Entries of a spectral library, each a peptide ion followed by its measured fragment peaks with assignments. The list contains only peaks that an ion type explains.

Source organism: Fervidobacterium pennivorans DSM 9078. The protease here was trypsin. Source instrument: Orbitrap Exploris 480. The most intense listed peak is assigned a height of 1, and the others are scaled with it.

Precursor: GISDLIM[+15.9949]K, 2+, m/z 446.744
722.3740 0.193 y6 / 658.3754 0.238 y6-CH4SO
520.3177 0.051 y4 / 407.2312 0.055 y3
316.1500 0.122 internal ISD / 294.1477 0.175 y2
230.1496 0.087 a3 / 171.1126 0.155 b2
147.1127 0.095 y1 / 143.1177 1.000 a2
130.0864 0.052 y1-NH3 / 129.1021 0.402 y1-H2O
Est. probability: 0.99

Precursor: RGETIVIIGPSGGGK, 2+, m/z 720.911
1294.6980 0.149 b14 / 1237.6897 0.129 b13
1123.6422 0.124 b11 / 939.5610 0.428 b9
882.5414 0.677 b8 / 854.5425 0.385 a8
785.4536 0.184 y9 / 769.4554 0.453 b7
741.4625 0.207 a7 / 712.4109 0.227 p-H2O²⁺+i
711.9102 0.161 p-H2O²⁺ / 672.3668 0.298 y8
656.3742 0.367 b6 / 559.2838 1.000 y7
541.2720 0.103 y7-H2O / 502.2635 0.304 y6
318.1774 0.304 y4 / 261.1560 0.196 y3
215.1401 0.161 internal TI / 204.1344 0.228 y2
186.1240 0.218 y2-H2O / 147.1128 0.300 y1
130.0863 0.139 y1-NH3 / 129.1022 0.889 y1-H2O
Est. probability: 0.99

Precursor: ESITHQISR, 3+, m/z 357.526
741.3992 0.189 y6 / 640.3524 0.229 y5
503.2953 1.000 y4 / 486.2704 0.186 y4-NH3
375.2361 0.315 y3 / 371.2047 0.893 y6²⁺
362.6913 0.257 y6-NH3²⁺ / 320.6808 0.875 y5²⁺
262.1516 0.275 y2 / 175.1192 0.298 y1
Est. probability: 0.99